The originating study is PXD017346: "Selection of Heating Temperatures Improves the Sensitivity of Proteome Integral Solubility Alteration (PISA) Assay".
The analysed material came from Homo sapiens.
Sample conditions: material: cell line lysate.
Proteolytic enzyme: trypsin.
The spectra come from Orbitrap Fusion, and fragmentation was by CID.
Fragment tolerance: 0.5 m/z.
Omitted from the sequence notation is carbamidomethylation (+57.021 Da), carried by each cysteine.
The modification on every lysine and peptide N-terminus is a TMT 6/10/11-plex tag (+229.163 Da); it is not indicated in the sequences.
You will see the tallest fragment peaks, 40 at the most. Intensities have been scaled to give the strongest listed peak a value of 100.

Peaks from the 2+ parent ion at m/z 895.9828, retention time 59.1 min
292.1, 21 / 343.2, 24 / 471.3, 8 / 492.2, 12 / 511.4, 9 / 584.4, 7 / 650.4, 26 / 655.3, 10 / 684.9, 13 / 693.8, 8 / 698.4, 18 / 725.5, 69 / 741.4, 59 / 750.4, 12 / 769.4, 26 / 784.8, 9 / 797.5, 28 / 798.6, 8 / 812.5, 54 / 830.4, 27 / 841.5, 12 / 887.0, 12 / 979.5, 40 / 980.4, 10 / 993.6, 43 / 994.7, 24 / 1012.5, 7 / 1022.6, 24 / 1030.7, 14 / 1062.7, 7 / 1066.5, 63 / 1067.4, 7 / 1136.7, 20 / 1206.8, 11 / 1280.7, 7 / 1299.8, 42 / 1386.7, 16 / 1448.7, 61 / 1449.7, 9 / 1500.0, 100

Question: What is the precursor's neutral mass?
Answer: First m/z − 1.00728, then × 2: 1789.951 Da.

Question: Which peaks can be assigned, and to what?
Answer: 292.1 -> y2 +CL; 492.2 -> y4 +SL; 655.3 -> y5 +Y; 769.4 -> y6 +N; 979.5 -> y8 +PI; 1066.5 -> y9 +S; 1280.7 -> y11 +DV; 1448.7 -> y13 +PA; 343.2 -> b1 +L; 511.4 -> b3 +PA; 725.5 -> b5 +DV; 812.5 -> b6 +S; 1022.6 -> b8 +PI; 1136.7 -> b9 +N; 1299.8 -> b10 +Y; 1386.7 -> b11 +S; 1500.0 -> b12 +L; 887.0 -> prec-H2O 2+; 980.4 -> y8 isotope; 1067.4 -> y9 isotope; 1449.7 -> y13 isotope

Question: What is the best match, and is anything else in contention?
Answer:
1) LPADVSPINYSLCL	almost certain, 99%